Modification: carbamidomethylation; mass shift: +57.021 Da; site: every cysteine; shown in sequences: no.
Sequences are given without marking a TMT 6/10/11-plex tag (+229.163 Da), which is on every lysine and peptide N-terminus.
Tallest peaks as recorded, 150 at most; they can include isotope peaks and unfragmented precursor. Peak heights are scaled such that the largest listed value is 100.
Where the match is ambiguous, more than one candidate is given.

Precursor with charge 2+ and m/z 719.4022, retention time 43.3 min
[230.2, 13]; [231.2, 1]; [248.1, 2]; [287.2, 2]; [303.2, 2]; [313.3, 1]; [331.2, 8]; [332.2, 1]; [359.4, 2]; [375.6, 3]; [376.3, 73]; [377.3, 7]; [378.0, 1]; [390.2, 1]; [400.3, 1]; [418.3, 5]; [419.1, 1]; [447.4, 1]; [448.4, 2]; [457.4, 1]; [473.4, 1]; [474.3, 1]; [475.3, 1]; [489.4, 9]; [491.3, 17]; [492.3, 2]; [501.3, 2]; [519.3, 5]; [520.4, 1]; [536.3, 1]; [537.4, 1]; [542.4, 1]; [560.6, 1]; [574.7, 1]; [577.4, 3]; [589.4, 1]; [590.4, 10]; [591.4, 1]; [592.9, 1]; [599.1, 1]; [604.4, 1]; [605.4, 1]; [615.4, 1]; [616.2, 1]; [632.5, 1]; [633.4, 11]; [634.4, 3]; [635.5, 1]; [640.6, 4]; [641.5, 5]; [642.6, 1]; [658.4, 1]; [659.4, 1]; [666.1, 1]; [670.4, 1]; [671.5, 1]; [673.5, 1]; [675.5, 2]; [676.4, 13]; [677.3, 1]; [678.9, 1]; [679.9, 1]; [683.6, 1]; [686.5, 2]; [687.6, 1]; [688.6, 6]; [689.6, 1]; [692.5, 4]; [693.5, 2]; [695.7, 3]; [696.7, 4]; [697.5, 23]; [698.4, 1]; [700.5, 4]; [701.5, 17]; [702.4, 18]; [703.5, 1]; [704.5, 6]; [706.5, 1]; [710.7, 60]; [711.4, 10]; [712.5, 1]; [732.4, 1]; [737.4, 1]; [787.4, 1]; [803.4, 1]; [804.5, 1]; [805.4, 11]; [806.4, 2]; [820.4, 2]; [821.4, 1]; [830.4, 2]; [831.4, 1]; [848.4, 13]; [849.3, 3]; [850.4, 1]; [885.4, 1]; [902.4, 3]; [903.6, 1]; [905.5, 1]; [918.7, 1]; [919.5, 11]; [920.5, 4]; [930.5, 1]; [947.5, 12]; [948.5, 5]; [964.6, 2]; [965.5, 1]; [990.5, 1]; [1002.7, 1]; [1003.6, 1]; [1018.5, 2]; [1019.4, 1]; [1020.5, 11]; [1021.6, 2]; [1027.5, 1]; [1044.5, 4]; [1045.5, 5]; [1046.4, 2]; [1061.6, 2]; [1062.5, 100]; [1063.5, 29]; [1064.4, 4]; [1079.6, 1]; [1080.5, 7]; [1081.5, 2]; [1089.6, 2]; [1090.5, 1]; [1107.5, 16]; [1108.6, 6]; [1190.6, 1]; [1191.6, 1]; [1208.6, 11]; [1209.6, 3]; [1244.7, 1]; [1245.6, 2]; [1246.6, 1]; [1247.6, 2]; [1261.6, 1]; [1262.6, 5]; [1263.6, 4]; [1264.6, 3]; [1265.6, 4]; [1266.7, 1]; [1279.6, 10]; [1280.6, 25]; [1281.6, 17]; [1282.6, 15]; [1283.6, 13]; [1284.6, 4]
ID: TSTNSQVDK
Confidence: very strong
Mods: only the fixed ones; Calculated monoisotopic mass: 1436.7877 Da; Precursor error: +1.5 ppm; Intensity explained: 58%; Bond coverage: 7 of 8; Taxon: Homo sapiens; Measured neutral mass: 1436.790 Da
Assignments: 1062.5 = b8; 376.3 = y1; 710.7 = prec-H2O 2+; 1063.5 = b8 13C; 702.4 = b5-H2O; 491.3 = y2 or a3; 1107.5 = y8; 848.4 = b6; 947.5 = b7; 919.5 = y6; 805.4 = y5; 633.4 = b4; 1020.5 = y7; 590.4 = y3; 331.2 = b1; 377.3 = y1 13C; 1108.6 = y8 13C; 418.3 = b2; 1045.5 = b8-NH3; 519.3 = b3; 948.5 = b7 13C; 920.5 = y6 13C; 1044.5 = b8-H2O; 700.5 = y4-H2O; 849.3 = b6 13C; 634.4 = b4 13C; 902.4 = y6-NH3; 820.4 = a6; 806.4 = y5 13C; 1021.6 = y7 13C; 501.3 = b3-H2O; 830.4 = b6-H2O; 1046.4 = b8-NH3 13C; 591.4 = y3 13C; 903.6 = y6-NH3 13C; 520.4 = b3 13C; 703.5 = b5-H2O 13C; 419.1 = b2 13C

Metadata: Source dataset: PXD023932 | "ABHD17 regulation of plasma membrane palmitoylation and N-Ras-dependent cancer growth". Species sampled: Homo sapiens. Experimental condition: strain: OCI-AML3; material: cells. Proteins were cut into peptides with trypsin. The experiment used CID for fragmentation. Fragment tolerance: 0.5 m/z.